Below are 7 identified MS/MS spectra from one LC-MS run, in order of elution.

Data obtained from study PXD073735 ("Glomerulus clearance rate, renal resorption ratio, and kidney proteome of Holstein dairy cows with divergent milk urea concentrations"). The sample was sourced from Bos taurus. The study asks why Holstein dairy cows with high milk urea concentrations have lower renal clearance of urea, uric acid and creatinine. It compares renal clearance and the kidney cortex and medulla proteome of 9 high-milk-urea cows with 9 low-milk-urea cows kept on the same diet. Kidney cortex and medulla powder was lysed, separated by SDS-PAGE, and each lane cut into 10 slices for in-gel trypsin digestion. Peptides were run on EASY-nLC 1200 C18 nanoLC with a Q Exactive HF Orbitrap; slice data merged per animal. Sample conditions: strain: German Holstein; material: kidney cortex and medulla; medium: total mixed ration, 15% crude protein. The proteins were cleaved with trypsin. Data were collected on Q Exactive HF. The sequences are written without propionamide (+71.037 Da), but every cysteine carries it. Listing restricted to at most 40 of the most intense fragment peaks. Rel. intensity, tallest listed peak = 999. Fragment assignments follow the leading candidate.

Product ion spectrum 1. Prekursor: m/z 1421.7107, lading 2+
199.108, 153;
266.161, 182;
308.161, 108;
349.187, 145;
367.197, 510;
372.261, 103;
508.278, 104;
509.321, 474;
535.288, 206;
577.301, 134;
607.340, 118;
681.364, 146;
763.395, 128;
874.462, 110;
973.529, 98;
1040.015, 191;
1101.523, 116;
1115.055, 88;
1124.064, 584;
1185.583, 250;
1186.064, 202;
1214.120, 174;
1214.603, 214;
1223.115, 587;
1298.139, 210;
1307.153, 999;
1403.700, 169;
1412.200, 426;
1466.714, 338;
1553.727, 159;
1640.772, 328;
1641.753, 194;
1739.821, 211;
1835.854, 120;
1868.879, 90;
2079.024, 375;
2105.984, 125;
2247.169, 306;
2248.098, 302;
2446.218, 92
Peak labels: 372.261 [y_3+] | 509.321 [y_4+] | 681.364 [y_6+] | 1466.714 [y_13+] | 1553.727 [y_14+] | 1640.772 [y_15+] | 1739.821 [y_16+] | 1868.879 [y_17+] | 2079.024 [y_19+] | 1040.015 [y_19++] | 1124.064 [y_21++] | 1223.115 [y_23++] | 1307.153 [y_25++] | 763.395 [b_8+] | 973.529 [b_10+] | 1115.055 [y_21-H2O++] | 1214.120 [y_23-H2O++] | 1214.603 [y_23-NH3++] | 1298.139 [y_25-H2O++] | 308.161 [b_3-H2O+] | 577.301 [b_6-H2O+] | 1412.200 [parent-H2O++] | 199.108 [internal PT] | 266.161 [internal HK] | 367.197 [internal PAPT] | 508.278 [internal PAPLE] | 535.288 [internal PAPTPA] | 607.340 [internal PAPLEV]
Peptide matches:
#1 EVPAPTPAPLEVSSPETTEEVGDHKPK isolated at M+1 | 90%
Bond coverage: 12 of 26

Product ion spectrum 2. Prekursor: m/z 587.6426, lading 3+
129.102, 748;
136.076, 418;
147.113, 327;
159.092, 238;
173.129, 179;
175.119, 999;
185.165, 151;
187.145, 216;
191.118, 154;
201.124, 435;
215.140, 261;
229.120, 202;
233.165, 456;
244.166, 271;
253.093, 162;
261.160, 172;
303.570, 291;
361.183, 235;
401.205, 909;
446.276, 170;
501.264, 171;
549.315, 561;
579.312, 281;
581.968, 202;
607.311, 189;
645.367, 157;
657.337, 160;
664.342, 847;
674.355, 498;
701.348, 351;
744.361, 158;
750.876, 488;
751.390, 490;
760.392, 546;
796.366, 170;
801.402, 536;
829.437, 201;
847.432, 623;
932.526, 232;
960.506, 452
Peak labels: 175.119 [y_1+] | 549.315 [y_4+] | 664.342 [y_5+] | 801.402 [y_6+] | 401.205 [y_6++] | 501.264 [y_8++] | 645.367 [b_5+] | 760.392 [b_6+] | 847.432 [b_7+] | 960.506 [b_8+] | 744.361 [b_12++] | 932.526 [a_8+] | 581.968 [parent-NH3+++] | 173.129 [internal SI-CO] | 201.124 [internal SI] | 229.120 [internal VE] | 233.165 [internal LF-CO] | 253.093 [internal HD] | 261.160 [internal LF]
Peptide matches:
#1 RLFVEDSIHDQFVR | 99%
Mass error: +3.1 ppm
Bond coverage: 8 of 13
Specificity: one end was not made by the enzyme

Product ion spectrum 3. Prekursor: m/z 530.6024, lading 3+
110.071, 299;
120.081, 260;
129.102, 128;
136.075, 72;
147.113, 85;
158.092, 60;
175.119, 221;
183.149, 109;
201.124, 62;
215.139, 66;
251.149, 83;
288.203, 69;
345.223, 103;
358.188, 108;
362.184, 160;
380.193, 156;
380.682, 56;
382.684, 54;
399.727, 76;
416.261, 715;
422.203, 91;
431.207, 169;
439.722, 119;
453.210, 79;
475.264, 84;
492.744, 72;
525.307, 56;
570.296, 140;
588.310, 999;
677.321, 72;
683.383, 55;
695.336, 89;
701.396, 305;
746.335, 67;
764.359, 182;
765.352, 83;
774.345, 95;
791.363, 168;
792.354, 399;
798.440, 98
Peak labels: 175.119 [y_1+] | 288.203 [y_2+] | 345.223 [y_3+] | 416.261 [y_4+] | 588.310 [y_6+] | 701.396 [y_7+] | 798.440 [y_8+] | 399.727 [y_8++] | 380.193 [b_3+] | 695.336 [b_6+] | 792.354 [b_7+] | 158.092 [y_1-NH3+] | 570.296 [y_6-H2O+] | 683.383 [y_7-H2O+] | 439.722 [y_9-NH3++] | 362.184 [b_3-H2O+] | 475.264 [b_4-H2O+] | 677.321 [b_6-H2O+] | 774.345 [b_7-H2O+] | 492.744 [b_9-H2O++] | 215.139 [a_2+] | 764.359 [a_7+] | 201.124 [internal LS] | 251.149 [internal LH] | 453.210 [internal HLSD] | 110.071 [Imm-H]
Peptide matches:
#1 ELHLSDN[Ammonia-loss]PLGDAGLR | 90%
Mass error: +0.5 ppm
Bond coverage: 9 of 14

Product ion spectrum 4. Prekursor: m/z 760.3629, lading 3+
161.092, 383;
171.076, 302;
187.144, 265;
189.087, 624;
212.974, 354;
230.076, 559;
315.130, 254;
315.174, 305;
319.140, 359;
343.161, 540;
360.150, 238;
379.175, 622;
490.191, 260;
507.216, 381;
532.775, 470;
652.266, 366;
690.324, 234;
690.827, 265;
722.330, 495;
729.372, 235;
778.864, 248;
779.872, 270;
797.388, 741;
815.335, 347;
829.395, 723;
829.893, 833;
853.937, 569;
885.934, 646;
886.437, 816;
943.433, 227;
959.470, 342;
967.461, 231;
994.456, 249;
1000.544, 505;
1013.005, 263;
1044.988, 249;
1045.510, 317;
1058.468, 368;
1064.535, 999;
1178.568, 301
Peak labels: 379.175 [y_3+] | 652.266 [y_6+] | 815.335 [y_7+] | 943.433 [y_8+] | 1058.468 [y_9+] | 722.330 [y_13++] | 778.864 [y_14++] | 829.395 [y_15++] | 885.934 [y_16++] | 959.470 [y_17++] | 1044.988 [y_19++] | 189.087 [b_2+] | 360.150 [b_4+] | 507.216 [b_5+] | 315.174 [y_3-CH4SO+] | 994.456 [y_9-CH4SO+] | 690.324 [y_13-CH4SO++] | 853.937 [y_16-CH4SO++] | 1013.005 [y_19-CH4SO++] | 171.076 [b_2-H2O+] | 490.191 [b_5-NH3+] | 161.092 [a_2+] | 319.140 [internal GNF] | 690.827 [y_13-CH4SO++ isotope] | 829.893 [y_15++ isotope] | 886.437 [y_16++ isotope]
Peptide matches:
#1 STGNFLTLSQAVDKYSADGM[Oxidation]R isolated at M+2 | 99%
Bond coverage: 11 of 20

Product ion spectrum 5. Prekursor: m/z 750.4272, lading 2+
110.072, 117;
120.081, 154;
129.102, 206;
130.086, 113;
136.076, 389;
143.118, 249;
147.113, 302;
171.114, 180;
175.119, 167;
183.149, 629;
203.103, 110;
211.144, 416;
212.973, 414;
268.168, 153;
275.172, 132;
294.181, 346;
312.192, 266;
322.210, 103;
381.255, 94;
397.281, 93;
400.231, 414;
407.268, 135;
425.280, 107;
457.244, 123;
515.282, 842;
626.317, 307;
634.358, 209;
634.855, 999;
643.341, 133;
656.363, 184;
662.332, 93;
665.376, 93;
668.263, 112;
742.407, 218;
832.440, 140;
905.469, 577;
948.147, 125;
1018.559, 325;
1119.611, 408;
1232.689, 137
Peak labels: 147.113 [y_1+] | 275.172 [y_2+] | 515.282 [y_4+] | 643.341 [y_5+] | 742.407 [y_6+] | 905.469 [y_7+] | 1018.559 [y_8+] | 1119.611 [y_9+] | 1232.689 [y_10+] | 665.376 [y_11++] | 171.114 [b_2+] | 268.168 [b_3+] | 381.255 [b_4+] | 129.102 [y_1-H2O+] | 130.086 [y_1-NH3+] | 626.317 [y_5-NH3+] | 656.363 [y_11-H2O++] | 143.118 [a_2+] | 183.149 [internal IP-CO] | 211.144 [internal IP] | 294.181 [internal PLT-H2O] | 312.192 [internal PLT] | 136.076 [Imm-Y]
Peptide matches:
#1 GIPLTIYVQPE[Methyl]QK | 90%
Mass error: +0.2 ppm
Bond coverage: 10 of 12

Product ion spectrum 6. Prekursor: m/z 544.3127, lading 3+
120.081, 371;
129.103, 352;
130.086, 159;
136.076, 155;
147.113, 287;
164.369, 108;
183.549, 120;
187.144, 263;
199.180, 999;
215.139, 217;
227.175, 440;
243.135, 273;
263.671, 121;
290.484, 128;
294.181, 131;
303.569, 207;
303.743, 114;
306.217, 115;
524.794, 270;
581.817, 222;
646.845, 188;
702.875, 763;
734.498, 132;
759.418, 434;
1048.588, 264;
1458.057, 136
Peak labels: 147.113 [y_1+] | 294.181 [y_2+] | 1048.588 [y_8+] | 524.794 [y_8++] | 581.817 [y_9++] | 702.875 [y_11++] | 759.418 [y_12++] | 227.175 [b_2+] | 129.103 [y_1-H2O+] | 130.086 [y_1-NH3+] | 199.180 [a_2+] | 187.144 [internal LT-CO] | 215.139 [internal LT] | 243.135 [internal IE] | 120.081 [Imm-F]
Peptide matches:
#1 ILIENPKQ[Deamidated]WLTFK | 95%
Mass error: +2.0 ppm
Bond coverage: 6 of 12

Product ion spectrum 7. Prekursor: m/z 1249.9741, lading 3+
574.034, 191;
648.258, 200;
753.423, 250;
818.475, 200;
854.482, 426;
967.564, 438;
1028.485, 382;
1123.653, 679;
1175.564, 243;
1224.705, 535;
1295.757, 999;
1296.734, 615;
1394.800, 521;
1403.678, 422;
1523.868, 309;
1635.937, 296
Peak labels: 854.482 [y_7+] | 967.564 [y_8+] | 1123.653 [y_10+] | 1224.705 [y_11+] | 1295.757 [y_12+] | 1394.800 [y_13+] | 1635.937 [y_15+] | 818.475 [y_15++] | 1028.485 [b_9+] | 1175.564 [b_10+] | 1403.678 [b_12+] | 753.423 [y_14-NH3++]
Peptide matches:
#1 DLQEDKEAVFEVSDTM[Oxidation]SAVLQVATGVISTLQIHR isolated at M+2 | 90%
Bond coverage: 10 of 33